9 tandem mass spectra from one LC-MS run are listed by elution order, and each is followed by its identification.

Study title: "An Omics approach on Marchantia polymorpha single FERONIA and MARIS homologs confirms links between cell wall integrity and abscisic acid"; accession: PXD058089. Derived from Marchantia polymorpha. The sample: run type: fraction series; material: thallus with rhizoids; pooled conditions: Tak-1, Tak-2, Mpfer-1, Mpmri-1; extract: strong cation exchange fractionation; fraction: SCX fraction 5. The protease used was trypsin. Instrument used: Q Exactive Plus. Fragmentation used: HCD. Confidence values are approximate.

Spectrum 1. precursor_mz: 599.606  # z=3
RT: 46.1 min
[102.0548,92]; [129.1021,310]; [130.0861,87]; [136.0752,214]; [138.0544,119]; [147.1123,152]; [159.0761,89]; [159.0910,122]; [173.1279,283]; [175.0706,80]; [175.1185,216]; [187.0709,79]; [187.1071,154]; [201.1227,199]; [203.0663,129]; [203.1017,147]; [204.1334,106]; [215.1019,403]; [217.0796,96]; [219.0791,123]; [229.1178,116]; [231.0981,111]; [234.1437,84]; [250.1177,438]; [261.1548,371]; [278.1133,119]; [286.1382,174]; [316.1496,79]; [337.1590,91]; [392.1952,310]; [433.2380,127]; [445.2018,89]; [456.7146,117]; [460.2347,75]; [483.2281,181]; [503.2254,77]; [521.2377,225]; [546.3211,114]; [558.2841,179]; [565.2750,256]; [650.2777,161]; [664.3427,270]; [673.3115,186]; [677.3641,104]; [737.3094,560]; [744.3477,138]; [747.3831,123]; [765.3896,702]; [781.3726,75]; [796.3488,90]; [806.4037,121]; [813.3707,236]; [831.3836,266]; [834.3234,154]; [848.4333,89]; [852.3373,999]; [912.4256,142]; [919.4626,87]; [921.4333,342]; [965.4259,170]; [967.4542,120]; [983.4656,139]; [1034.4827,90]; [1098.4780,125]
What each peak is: y1 = 147.1123, y2 = 204.1334, y3 = 261.1548, y4 = 392.1952, y5 = 521.2377, y6 = 650.2777, y7 = 737.3094, y8 = 852.3373, y9 = 965.4259, b2 = 203.0663, b4 = 445.2018, b5 = 558.2841, b6 = 673.3115, b6++ = 337.1590, b7 = 744.3477, b8 = 831.3836, y1-H2O = 129.1021, y1-NH3 = 130.0861, y2-NH3 = 187.1071, y5-H2O = 503.2254, y8-H2O = 834.3234, b8-H2O = 813.3707, a2 = 175.0706, internal AS = 159.0761, internal SL-CO = 173.1279, internal DA = 187.0709, internal SL = 201.1227, internal SE = 217.0796, internal LD = 229.1178, internal SLD = 316.1496, immonium E = 102.0548
Peptide: SDKNLDASLDSEEMGGK selected as M+1
How sure: high, 99%

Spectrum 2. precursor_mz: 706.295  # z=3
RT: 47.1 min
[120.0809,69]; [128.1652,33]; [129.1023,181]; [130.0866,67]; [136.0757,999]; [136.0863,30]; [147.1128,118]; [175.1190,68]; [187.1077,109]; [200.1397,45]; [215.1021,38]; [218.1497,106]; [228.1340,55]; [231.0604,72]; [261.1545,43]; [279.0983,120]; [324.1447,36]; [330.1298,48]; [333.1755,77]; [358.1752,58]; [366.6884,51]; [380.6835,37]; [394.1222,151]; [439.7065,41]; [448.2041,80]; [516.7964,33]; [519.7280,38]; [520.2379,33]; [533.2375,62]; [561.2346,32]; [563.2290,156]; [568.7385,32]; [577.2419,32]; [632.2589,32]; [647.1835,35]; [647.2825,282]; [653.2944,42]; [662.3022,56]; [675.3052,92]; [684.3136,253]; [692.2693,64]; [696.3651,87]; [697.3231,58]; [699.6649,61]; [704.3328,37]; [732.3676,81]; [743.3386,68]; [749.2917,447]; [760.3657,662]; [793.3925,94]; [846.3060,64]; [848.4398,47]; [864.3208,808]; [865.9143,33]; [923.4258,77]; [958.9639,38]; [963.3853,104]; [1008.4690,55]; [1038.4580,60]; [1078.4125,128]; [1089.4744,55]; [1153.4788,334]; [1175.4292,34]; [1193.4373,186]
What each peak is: y1 = 147.1128, y2 = 218.1497, y3 = 333.1755, y4 = 448.2041, y5 = 563.2290, y6 = 692.2693, y7 = 749.2917, y8 = 864.3208, y9 = 963.3853, y10 = 1078.4125, y11 = 1193.4373, b2 = 200.1397, b5 = 533.2375, b6 = 647.2825, b6++ = 324.1447, b7 = 760.3657, b7++ = 380.6835, b8 = 923.4258, b9 = 1038.4580, b9++ = 519.7280, b10 = 1153.4788, b10++ = 577.2419, y1-H2O = 129.1023, y1-NH3 = 130.0866, y8-H2O = 846.3060, y11-H2O = 1175.4292, b7-CH4SO = 696.3651, b7-NH3 = 743.3386, b10-CH4SO = 1089.4744, b10-NH3++ = 568.7385, a7 = 732.3676, internal DV-CO = 187.1077, internal DV = 215.1021, internal NL = 228.1340, internal DD = 231.0604, internal YD = 279.0983, internal DDV = 330.1298, internal YDD = 394.1222, internal ENLY = 520.2379, immonium Y = 136.0757
Peptide: KAM[+15.9949]GENLYDDVDGEDDDAK selected as M+1
How sure: high, 99%

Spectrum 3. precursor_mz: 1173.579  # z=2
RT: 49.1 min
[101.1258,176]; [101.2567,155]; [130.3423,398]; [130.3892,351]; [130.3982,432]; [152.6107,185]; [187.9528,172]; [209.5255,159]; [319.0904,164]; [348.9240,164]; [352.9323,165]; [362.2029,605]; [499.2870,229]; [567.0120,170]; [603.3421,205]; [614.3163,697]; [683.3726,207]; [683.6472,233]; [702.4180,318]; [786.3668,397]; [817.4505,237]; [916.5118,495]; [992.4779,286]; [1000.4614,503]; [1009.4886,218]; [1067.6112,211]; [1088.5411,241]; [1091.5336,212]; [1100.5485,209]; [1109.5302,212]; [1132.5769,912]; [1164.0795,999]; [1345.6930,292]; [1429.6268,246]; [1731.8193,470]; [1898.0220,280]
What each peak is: y3 = 362.2029, y5 = 603.3421, y6 = 702.4180, y7 = 817.4505, y8 = 916.5118, y10 = 1088.5411, y12 = 1345.6930, y16 = 1731.8193, b5 = 499.2870, b6 = 614.3163, b8 = 786.3668, b10 = 1000.4614, b14 = 1429.6268, b19++ = 992.4779, prec-H2O++ = 1164.0795
Peptide: KAEVADGDVDKEGDVDVQITNK selected as M+1
How sure: fairly high, 90%

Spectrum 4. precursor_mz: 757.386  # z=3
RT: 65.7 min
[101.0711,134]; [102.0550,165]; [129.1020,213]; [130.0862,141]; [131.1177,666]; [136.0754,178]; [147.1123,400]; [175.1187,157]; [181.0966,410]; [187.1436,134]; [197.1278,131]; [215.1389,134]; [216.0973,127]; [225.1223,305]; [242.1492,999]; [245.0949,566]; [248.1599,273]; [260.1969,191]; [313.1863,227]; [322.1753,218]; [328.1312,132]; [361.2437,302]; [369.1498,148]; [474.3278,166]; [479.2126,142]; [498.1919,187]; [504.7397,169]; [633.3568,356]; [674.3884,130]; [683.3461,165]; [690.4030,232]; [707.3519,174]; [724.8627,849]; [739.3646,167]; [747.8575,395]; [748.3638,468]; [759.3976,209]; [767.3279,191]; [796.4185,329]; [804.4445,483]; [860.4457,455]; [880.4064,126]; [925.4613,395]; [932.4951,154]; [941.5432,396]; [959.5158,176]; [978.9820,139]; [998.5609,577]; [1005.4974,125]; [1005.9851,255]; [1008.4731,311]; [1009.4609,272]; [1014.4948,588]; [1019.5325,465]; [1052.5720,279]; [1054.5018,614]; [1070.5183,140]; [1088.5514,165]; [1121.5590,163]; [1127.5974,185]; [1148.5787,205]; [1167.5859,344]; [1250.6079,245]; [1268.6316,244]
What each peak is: y1 = 147.1123, y2 = 260.1969, y3 = 361.2437, y4 = 474.3278, y6 = 690.4030, y7 = 804.4445, y8 = 932.4951, y9 = 1019.5325, y10 = 1148.5787, y18++ = 978.9820, y19++ = 1014.4948, b2 = 242.1492, b3 = 313.1863, b10 = 1008.4731, b10++ = 504.7397, b11 = 1121.5590, b12 = 1250.6079, y1-H2O = 129.1020, y1-NH3 = 130.0862, y19-H2O++ = 1005.4974, y19-NH3++ = 1005.9851, b2-NH3 = 225.1223, immonium Q = 101.0711, immonium E = 102.0550
Peptide: LQAAVDHSADLESQNSELTLK selected as M+1
How sure: high, 99%

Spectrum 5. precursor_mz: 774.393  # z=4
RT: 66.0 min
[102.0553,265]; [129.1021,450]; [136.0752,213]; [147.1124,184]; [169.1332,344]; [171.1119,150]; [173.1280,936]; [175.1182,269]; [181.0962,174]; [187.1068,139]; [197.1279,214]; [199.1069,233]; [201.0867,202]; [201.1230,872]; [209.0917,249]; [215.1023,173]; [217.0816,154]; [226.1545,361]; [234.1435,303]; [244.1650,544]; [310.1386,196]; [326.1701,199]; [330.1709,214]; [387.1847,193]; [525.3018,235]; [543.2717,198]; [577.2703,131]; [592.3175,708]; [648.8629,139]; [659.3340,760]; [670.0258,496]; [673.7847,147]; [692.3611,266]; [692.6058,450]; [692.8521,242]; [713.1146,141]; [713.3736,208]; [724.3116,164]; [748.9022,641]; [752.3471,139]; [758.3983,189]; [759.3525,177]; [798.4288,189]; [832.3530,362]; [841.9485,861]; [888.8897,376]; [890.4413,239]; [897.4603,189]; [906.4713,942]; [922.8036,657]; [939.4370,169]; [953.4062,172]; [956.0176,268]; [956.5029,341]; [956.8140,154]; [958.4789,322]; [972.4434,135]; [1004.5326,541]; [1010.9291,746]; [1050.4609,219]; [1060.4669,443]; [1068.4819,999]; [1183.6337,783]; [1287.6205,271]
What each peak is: y1 = 147.1124, y2 = 234.1435, y6 = 659.3340, y6++ = 330.1709, y7 = 758.3983, y9 = 958.4789, y11 = 1183.6337, y11++ = 592.3175, y12++ = 648.8629, y13++ = 713.3736, y14++ = 748.9022, y15++ = 798.4288, y16++ = 841.9485, y17++ = 906.4713, y18++ = 956.0176, y19++ = 1004.5326, y19+++ = 670.0258, y25+++ = 890.4413, y26+++ = 922.8036, y27+++ = 956.5029, y1-H2O = 129.1021, y17-H2O++ = 897.4603, b2-H2O = 209.0917, b3-H2O = 310.1386, b7-H2O = 724.3116, b9-H2O = 939.4370, b10-H2O = 1068.4819, a1 = 102.0553, a2 = 199.1069, internal PV-CO = 169.1332, internal VA = 171.1119, internal SV = 187.1068, internal PV = 197.1279, internal AE = 201.0867, internal SE = 217.0816, internal PK = 226.1545, internal EPV = 326.1701, internal ESVA = 387.1847, internal PKAEV = 525.3018, internal PSETK = 543.2717
Peptide: EPTPSETKSEPVESVAEIPKAEVPAQESK selected as M+1
How sure: high, 99%

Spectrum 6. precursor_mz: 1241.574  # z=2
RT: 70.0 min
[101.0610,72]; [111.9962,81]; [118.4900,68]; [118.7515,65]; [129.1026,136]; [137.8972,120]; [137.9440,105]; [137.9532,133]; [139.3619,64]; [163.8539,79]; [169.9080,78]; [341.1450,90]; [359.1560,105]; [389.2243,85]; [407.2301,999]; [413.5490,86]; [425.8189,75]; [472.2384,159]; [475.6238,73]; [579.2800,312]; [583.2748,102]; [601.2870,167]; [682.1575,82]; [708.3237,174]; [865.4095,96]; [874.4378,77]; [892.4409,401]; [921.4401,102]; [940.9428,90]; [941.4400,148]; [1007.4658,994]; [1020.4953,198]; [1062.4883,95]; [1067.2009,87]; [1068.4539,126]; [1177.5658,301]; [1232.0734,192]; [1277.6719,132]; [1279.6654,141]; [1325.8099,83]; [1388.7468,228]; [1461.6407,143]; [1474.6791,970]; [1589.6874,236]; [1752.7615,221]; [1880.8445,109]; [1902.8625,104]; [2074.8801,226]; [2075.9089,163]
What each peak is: y3 = 407.2301, y5 = 579.2800, y6 = 708.3237, y8 = 921.4401, y9 = 1020.4953, y13 = 1474.6791, y14 = 1589.6874, y15 = 1752.7615, y16 = 1880.8445, y16++ = 940.9428, b4 = 359.1560, b5 = 472.2384, b6 = 601.2870, b8 = 892.4409, b9 = 1007.4658, b13 = 1461.6407, b17 = 1902.8625, b19 = 2074.8801, y1-H2O = 129.1026, b4-H2O = 341.1450, b6-H2O = 583.2748, b8-H2O = 874.4378, prec-H2O++ = 1232.0734, y16++ M+1 = 941.4400
Peptide: AASELEKYDPQNDVNVEGDPYK selected as M+1
How sure: high, 99%

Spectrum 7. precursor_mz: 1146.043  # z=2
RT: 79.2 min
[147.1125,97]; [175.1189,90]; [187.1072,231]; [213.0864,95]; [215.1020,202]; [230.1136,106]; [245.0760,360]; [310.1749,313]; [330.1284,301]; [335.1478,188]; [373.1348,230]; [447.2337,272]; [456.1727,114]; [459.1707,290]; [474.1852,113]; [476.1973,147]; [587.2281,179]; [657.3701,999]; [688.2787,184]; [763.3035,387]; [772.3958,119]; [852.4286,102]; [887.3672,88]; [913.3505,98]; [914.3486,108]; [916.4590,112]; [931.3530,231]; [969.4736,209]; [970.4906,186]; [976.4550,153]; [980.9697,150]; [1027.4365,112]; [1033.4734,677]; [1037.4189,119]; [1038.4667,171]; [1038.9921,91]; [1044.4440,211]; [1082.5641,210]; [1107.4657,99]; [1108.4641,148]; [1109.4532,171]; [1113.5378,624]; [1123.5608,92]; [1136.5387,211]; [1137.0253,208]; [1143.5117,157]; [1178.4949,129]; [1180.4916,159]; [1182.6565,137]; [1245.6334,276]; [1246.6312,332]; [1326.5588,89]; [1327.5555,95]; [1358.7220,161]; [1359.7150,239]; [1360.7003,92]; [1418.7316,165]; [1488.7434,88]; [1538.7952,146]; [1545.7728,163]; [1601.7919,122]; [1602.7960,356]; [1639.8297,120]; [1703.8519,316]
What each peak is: y1 = 147.1125, y2 = 310.1749, y3 = 447.2337, y5 = 657.3701, y6 = 772.3958, y8 = 976.4550, y9 = 1033.4734, y11 = 1245.6334, y15 = 1601.7919, b2 = 215.1020, b3 = 330.1284, b4 = 459.1707, b5 = 587.2281, b6 = 688.2787, b9 = 931.3530, b10 = 1044.4440, b11 = 1143.5117, y9-CH4SO = 969.4736, y10-CH4SO = 1082.5641, b9-H2O = 913.3505, a2 = 187.1072, internal DP = 213.0864, internal QT = 230.1136, internal DE = 245.0760, internal DEQ = 373.1348, internal DEQT = 474.1852, b9-H2O M+1 = 914.3486, y11 M+1 = 1246.6312, y15 M+1 = 1602.7960
Peptide: DVDEQTGGELVLGGM[+15.9949]DPLHYK selected as M+2
How sure: high, 99%

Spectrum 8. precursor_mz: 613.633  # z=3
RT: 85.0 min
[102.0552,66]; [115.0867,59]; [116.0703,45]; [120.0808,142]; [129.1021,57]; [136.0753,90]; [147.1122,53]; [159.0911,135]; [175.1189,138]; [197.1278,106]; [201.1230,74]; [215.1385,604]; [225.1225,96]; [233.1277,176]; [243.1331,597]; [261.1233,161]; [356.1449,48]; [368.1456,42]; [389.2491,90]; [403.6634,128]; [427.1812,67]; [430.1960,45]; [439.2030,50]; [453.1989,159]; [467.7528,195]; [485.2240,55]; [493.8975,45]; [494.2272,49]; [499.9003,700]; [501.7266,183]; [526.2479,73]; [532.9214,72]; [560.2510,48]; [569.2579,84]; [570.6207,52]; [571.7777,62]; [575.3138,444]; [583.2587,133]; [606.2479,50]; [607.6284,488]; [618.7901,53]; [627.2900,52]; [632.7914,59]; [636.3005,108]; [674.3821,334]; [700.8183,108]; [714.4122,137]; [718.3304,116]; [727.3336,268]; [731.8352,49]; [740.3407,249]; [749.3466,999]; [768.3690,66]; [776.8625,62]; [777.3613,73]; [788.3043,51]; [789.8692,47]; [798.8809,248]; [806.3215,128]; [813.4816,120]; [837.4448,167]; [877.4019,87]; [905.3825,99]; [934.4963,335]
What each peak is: y1 = 175.1189, y3 = 389.2491, y5 = 575.3138, y6 = 674.3821, y7 = 837.4448, y8 = 934.4963, y8++ = 467.7528, y11++ = 636.3005, y12++ = 700.8183, y13++ = 749.3466, y13+++ = 499.9003, y14++ = 798.8809, y14+++ = 532.9214, y15+++ = 570.6207, b2 = 243.1331, b7 = 806.3215, b8 = 905.3825, y11-H2O++ = 627.2900, y13-H2O++ = 740.3407, y14-H2O++ = 789.8692, b2-H2O = 225.1225, b7-H2O = 788.3043, a1 = 102.0552, a2 = 215.1385, a8 = 877.4019, prec-H2O+++ = 607.6284, internal VP = 197.1278, internal PY-CO = 233.1277, internal PY = 261.1233, immonium Y = 136.0753
Peptide: ELVPEEAVPYVGETLR + a calcium ion in place of two protons (+37.947 Da) (site open)
How sure: fairly high, 90%

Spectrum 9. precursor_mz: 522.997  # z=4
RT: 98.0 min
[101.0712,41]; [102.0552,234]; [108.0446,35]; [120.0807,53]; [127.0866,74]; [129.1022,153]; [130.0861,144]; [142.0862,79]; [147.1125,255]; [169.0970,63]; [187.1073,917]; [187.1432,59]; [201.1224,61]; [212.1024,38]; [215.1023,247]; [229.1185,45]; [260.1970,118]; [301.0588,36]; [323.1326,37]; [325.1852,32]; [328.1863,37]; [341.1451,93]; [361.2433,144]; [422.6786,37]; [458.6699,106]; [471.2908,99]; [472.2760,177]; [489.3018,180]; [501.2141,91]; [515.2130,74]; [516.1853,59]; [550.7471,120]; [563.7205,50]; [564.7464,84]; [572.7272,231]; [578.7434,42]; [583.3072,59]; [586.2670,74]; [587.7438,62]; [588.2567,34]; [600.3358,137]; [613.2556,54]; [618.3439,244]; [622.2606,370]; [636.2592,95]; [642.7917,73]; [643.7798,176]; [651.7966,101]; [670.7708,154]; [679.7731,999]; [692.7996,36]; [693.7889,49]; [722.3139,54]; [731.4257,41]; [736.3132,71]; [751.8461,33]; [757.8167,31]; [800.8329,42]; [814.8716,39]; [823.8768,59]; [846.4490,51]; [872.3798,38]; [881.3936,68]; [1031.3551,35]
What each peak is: y1 = 147.1125, y2 = 260.1970, y3 = 361.2433, y4 = 489.3018, y5 = 618.3439, y6 = 731.4257, y7 = 846.4490, y11++ = 651.7966, y15++ = 823.8768, y16++ = 881.3936, b2 = 215.1023, b3 = 328.1863, y1-H2O = 129.1022, y1-NH3 = 130.0861, y4-H2O = 471.2908, y4-NH3 = 472.2760, y5-H2O = 600.3358, y11-H2O++ = 642.7917, y15-H2O++ = 814.8716, a2 = 187.1073, internal SL = 201.1224, internal LD = 229.1185, immonium Q = 101.0712, immonium E = 102.0552, immonium F = 120.0807
Peptide: DVLDGSSLGFVDDLEQTLK plus a calcium ion in place of two protons (+37.947 Da), site not determined
How sure: fairly high, 90%